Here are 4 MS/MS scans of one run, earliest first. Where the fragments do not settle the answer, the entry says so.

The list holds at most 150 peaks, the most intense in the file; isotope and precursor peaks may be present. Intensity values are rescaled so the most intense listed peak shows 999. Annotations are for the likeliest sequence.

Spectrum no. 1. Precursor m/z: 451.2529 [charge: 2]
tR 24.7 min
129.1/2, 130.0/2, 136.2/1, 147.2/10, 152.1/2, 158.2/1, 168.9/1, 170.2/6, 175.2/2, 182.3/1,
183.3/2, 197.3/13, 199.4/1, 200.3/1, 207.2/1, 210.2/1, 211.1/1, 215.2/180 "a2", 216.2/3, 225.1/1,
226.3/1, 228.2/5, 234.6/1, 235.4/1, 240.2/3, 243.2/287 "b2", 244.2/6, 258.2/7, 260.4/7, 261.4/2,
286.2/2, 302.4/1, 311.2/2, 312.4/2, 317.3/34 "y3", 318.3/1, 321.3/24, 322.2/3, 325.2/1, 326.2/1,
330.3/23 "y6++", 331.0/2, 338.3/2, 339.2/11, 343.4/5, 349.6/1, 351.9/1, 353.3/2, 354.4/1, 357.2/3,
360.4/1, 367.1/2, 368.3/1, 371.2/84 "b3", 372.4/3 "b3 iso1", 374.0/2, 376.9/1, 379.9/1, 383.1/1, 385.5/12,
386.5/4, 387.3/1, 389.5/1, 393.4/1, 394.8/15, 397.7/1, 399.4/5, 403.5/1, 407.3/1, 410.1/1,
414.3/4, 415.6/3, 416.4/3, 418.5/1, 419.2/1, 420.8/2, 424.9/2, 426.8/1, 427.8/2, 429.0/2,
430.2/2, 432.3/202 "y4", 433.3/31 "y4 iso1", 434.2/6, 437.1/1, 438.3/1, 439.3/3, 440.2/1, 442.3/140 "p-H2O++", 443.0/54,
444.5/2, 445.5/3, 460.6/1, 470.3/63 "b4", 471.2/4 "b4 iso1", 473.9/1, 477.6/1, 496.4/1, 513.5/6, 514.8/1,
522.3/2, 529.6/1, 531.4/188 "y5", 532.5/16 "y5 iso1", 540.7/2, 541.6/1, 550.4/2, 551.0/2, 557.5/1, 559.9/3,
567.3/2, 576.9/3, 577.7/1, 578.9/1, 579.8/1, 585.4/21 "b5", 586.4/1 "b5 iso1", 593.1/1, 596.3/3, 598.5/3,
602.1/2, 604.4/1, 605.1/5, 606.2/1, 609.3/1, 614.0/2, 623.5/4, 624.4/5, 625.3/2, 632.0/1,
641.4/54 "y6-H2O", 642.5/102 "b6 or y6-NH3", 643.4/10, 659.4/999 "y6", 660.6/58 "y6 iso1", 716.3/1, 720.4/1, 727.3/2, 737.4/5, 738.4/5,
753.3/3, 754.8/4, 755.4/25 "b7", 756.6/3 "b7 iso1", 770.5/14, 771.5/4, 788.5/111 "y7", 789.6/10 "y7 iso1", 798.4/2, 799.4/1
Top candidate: IEQVN[+0.9840]GIK (confidence 0.99)
Mods: deamidation on N5 | Chemical formula: C39H68N10O14 | Intensity explained: 87% | Bonds covered: 6 of 7 | Observed mass: 900.491 Da

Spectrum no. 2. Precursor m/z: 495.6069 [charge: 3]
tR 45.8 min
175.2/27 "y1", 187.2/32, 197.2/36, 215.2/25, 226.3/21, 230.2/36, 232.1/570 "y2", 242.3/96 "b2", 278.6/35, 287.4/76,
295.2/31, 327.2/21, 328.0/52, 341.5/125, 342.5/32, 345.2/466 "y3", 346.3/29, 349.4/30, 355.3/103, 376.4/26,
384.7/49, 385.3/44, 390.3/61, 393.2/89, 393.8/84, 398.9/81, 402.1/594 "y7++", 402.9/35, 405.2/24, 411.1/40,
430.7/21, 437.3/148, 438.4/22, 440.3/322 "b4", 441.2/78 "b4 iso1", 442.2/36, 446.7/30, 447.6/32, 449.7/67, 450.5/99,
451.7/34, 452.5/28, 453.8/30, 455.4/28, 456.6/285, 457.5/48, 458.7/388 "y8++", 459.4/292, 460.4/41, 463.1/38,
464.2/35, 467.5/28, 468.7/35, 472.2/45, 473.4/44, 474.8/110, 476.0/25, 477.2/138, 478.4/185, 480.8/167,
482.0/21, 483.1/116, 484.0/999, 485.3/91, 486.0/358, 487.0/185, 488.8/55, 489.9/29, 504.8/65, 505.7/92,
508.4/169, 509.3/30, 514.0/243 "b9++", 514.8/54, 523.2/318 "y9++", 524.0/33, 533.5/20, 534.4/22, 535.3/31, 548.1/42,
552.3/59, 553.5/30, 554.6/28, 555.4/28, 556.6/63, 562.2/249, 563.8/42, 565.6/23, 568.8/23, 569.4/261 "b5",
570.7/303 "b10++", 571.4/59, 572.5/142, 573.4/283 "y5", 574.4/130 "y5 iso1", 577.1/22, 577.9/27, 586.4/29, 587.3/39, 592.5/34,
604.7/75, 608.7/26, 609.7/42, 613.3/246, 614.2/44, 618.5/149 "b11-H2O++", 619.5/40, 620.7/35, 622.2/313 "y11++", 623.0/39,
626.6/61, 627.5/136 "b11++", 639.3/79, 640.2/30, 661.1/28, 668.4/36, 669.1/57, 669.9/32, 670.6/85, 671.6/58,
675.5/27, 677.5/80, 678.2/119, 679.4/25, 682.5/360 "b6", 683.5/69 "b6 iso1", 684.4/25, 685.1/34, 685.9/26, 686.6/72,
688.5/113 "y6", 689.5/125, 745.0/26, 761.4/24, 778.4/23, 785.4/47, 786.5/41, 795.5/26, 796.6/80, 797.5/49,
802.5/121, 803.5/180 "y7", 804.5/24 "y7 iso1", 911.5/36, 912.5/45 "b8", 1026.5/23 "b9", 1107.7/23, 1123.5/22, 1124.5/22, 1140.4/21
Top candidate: IKVVELN[+0.9840]DNNIGR (confidence 0.55); IKVVELNDN[+0.9840]NIGR (confidence 0.35)
These differ only in where the modification sits.
Protein: Alkyl hydroperoxide reductase C (ahpC, A0A6I0SCN1) | Location: 132-144 | Observed mass: 1483.799 Da

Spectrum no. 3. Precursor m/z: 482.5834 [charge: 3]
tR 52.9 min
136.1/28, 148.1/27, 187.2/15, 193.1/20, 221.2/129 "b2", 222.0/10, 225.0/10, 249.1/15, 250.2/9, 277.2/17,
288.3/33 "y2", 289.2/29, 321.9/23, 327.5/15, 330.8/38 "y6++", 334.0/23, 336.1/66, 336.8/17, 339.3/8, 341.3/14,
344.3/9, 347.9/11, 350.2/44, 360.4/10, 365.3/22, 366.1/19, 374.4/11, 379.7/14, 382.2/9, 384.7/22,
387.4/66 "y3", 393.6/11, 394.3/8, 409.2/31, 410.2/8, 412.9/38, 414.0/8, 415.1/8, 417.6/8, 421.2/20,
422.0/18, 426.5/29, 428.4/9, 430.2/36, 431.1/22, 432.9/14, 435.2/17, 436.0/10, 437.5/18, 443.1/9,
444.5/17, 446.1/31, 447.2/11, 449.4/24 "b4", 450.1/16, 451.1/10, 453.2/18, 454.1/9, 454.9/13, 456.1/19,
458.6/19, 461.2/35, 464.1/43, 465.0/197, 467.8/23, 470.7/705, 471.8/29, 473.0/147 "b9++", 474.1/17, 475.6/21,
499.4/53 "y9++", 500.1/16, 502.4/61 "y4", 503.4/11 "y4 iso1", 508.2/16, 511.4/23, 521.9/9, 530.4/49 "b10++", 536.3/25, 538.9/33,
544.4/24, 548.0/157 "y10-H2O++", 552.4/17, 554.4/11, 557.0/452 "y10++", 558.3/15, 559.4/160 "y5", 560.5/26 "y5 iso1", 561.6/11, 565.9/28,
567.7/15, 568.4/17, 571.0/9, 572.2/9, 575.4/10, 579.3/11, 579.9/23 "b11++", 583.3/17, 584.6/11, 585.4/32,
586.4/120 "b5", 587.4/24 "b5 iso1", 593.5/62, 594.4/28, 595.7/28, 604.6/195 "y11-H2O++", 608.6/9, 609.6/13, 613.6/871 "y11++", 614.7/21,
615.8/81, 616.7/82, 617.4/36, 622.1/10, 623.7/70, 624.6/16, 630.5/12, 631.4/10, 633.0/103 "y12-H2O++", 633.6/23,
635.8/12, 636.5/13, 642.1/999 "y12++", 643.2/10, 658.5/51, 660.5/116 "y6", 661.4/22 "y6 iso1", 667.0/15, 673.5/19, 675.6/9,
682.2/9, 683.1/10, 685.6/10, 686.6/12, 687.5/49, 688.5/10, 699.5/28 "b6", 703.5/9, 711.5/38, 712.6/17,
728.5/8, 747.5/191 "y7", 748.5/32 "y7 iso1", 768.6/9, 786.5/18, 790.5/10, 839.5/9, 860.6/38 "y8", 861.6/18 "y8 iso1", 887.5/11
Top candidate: YGIN[+0.9840]HISTGDVLR (confidence 0.98)
Mods: deamidation on N4 | Chemical formula: C63H100N18O21 | Intensity explained: 56% | Bonds covered: 11 of 12 | Protein: Adenylate kinase (adk, Q89ZJ0) | Location: 25-37 | Observed mass: 1444.728 Da

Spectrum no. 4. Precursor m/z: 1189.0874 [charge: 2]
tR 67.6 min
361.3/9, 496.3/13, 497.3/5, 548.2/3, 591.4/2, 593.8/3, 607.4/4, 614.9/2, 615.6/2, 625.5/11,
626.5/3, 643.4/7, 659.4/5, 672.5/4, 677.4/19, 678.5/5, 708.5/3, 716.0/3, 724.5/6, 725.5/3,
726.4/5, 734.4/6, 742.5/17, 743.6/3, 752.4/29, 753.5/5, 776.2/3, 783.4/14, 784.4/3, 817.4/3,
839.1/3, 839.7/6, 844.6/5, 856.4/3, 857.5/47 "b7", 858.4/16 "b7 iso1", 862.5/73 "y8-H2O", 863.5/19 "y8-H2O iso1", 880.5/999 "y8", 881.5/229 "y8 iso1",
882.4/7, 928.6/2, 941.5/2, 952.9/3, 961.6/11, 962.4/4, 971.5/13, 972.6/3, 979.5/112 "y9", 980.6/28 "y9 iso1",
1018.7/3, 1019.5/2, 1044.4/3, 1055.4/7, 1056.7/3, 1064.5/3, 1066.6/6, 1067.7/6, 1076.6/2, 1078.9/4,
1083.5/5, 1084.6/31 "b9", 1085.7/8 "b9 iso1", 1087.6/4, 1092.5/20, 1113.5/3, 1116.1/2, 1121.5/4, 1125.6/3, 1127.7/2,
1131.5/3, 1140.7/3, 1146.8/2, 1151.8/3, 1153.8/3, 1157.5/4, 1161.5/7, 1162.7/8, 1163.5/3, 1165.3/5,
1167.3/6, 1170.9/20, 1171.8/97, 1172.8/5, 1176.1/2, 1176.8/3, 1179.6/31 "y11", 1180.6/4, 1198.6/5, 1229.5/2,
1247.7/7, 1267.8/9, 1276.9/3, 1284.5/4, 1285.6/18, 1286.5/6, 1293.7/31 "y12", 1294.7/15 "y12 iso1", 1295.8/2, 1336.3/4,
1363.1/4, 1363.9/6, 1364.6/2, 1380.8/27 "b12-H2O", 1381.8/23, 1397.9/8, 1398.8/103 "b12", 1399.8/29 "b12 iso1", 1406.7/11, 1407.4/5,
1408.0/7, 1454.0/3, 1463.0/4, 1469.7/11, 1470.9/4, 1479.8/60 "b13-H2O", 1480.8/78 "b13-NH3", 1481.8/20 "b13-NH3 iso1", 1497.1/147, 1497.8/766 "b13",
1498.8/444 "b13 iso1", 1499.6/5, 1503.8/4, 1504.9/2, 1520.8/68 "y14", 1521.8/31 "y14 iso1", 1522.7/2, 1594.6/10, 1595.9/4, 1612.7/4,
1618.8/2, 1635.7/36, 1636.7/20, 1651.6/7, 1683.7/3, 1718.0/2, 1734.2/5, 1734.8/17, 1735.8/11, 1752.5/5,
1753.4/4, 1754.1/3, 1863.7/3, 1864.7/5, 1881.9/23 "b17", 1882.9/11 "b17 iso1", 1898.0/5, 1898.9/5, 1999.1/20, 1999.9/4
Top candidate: HLQTYVN[+0.9840]NLNSLVPGTEYEGK (confidence 0.90); HLQTYVNN[+0.9840]LNSLVPGTEYEGK (confidence 0.05)
These differ only in where the modification sits.
Mods: deamidation on N7 | Chemical formula: C105H161N27O36 | Intensity explained: 77% | Bonds covered: 6 of 20 | Observed mass: 2376.160 Da

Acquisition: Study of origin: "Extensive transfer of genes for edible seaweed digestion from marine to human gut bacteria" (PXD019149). The specimen is from Bacteroides thetaiotaomicron. Bacteroides thetaiotaomicron strain 3731 was grown on seaweed-derived carrageenan or galactose as the sole carbon source, in triplicate. Soluble, secreted and membrane proteomes were enriched and analysed by LC-MS/MS to find proteins used in seaweed polysaccharide degradation. Cells harvested in mid-exponential phase; soluble proteome by sonication, then SDS-PAGE with 10 gel slices and trypsin digestion; nano-UPLC C18 reversed-phase on LTQ-Orbitrap. Conditions of this sample: strain: 3731. For digestion, trypsin was used. MS2 spectra: CID, acquired on LTQ Orbitrap Classic. MS2 resolution: low (0.5 m/z tolerance).